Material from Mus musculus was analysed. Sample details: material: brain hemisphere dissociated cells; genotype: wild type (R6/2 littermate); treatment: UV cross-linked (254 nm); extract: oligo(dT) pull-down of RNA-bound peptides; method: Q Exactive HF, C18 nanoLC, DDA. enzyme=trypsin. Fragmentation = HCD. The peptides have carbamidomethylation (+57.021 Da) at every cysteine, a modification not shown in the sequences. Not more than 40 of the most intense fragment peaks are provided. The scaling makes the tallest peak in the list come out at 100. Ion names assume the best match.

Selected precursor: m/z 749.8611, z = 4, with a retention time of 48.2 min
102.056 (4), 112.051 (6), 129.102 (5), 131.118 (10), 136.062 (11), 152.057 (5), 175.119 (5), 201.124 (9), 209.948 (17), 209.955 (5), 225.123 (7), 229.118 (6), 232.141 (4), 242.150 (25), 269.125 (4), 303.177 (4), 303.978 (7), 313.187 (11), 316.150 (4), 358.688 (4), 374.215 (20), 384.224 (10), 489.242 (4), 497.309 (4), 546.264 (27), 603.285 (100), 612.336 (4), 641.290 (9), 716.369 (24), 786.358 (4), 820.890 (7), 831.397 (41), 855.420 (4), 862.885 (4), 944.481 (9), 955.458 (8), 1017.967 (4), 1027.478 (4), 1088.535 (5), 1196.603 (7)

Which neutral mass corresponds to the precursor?
With 1.00728 as the proton mass, (m/z − 1.00728) × 4 = 2995.415 Da.

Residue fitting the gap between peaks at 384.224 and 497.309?
Gap of 113.085 observed, consistent with residue mass 113.084 for leucine or isoleucine (L/I).

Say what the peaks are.
y7: 603.29
y9: 831.40
y6: 546.26
b2: 242.15
y8: 716.37
y4: 374.22
b3: 313.19
b4: 384.22
y10: 944.48
internal SL: 201.12
b2-NH3: 225.12
b12: 1196.60
b16²⁺: 820.89
internal LD: 229.12
y12: 1088.54
y1: 175.12
y22-NH3²⁺: 1027.48
y5: 489.24
internal PGN: 269.13
b8: 855.42
y3: 303.18
b21-H2O²⁺: 1017.97
b6: 612.34
y8²⁺: 358.69
y2: 232.14
b5: 497.31
immonium E: 102.06
internal SLD: 316.15

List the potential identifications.
LQAALDNEAGGRPAM[+15.9949]EPGNGSLDLGGDAAGR, probability 99%

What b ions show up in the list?
b2, b3, b4, b5, b6, b8, b12 and b16.

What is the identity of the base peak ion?
The annotation at m/z 603.285 is y7, which stands for the last 7 residues (GGDAAGR), charge 1+.

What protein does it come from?
Heterogeneous nuclear ribonucleoprotein U (Hnrnpu, Q8VEK3), residues 38 to 68.